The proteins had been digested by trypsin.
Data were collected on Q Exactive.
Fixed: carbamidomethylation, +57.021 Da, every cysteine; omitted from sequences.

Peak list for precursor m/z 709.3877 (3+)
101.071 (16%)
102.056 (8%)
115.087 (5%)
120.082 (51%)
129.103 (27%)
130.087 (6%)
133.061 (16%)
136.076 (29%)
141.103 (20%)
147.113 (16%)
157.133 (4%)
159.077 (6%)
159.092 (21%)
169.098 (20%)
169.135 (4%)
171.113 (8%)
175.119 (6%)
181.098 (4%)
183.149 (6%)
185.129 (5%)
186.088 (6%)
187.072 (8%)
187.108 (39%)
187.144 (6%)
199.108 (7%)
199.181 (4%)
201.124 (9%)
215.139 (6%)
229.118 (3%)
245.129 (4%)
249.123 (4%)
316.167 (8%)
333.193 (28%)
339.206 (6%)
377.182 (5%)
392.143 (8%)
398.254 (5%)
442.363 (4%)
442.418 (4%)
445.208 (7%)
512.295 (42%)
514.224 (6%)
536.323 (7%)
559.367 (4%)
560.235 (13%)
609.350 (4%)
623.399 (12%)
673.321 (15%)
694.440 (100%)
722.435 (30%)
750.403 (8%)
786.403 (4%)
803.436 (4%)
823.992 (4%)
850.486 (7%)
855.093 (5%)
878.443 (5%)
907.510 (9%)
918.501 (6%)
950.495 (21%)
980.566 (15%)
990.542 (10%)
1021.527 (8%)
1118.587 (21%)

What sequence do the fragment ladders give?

The precursor, m/z 709.3877 with charge state 3+, has neutral mass 2125.141 Da.

y ladder, starting at 19.018 for water plus a proton, read from the C-terminus:
y1 147.113: +128.095 = K
y2 333.193: +186.080 = W
y4 559.367: +226.174 = possibly L/I + L/I
y6 803.436: +244.069 = a gap consistent with D + E, or M(+15.99) + P
y7 950.495: +147.059 = F
y8 1021.527: +71.032 = A
y9 1118.587: +97.060 = P
Whole peptide (MH+) minus the last y ion: 1007.56 = a gap (residues unknown)

b ladder from the N-terminus, baseline proton = 1.007:
b(n) 398.254: +397.247 = a gap (residues unknown)
b(n) 512.295: +114.041 = N
b(n) 609.350: +97.055 = P
b(n) 722.435: +113.085 = L/I
b(n) 850.486: +128.051 = Q
b(n) 907.510: +57.024 = G

Between the cleavages of b 907.510 and y 1118.587, by the precursor mass: 101.06 = T

From these steps alone: <gap 397.247>NPLQGTPAF<gap 244.069><gap 226.174>WK. Leu and Ile weigh the same, so both are written L.

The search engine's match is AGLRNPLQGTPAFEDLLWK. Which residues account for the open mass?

397.247: AGLR, 397.244 by calculation
244.069: ED, 244.070 by calculation
226.174: LL, 226.168 by calculation
Whole peptide: calculated 2125.132 Da, measured 2125.141.

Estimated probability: 99%
Fragment assignments:
- a(2), 101.071
- Imm-E, 102.056
- Imm-F, 120.082
- y(1)-H2O, 129.103
- y(1)-NH3, 130.087
- internal PA-CO, 141.103
- y(1), 147.113
- internal GT, 159.077
- Imm-W, 159.092
- internal PA, 169.098
- internal GL, 171.113
- internal TP-H2O, 181.098
- internal QG, 186.088
- internal TP, 199.108
- internal DL-CO, 201.124
- internal DL, 229.118
- y(2)-NH3, 316.167
- y(2), 333.193
- internal PLQ, 339.206
- internal FED, 392.143
- b(4), 398.254
- internal PAFE, 445.208
- b(5), 512.295
- y(4), 559.367
- internal PAFED, 560.235
- b(6), 609.350
- internal PAFEDL, 673.321
- a(7), 694.440
- b(7), 722.435
- y(13)-H2O^2+, 750.403
- y(6)-NH3, 786.403
- y(6), 803.436
- b(8), 850.486
- b(9), 907.510
- y(7), 950.495
- b(10)-H2O, 990.542
- y(8), 1021.527
- y(9), 1118.587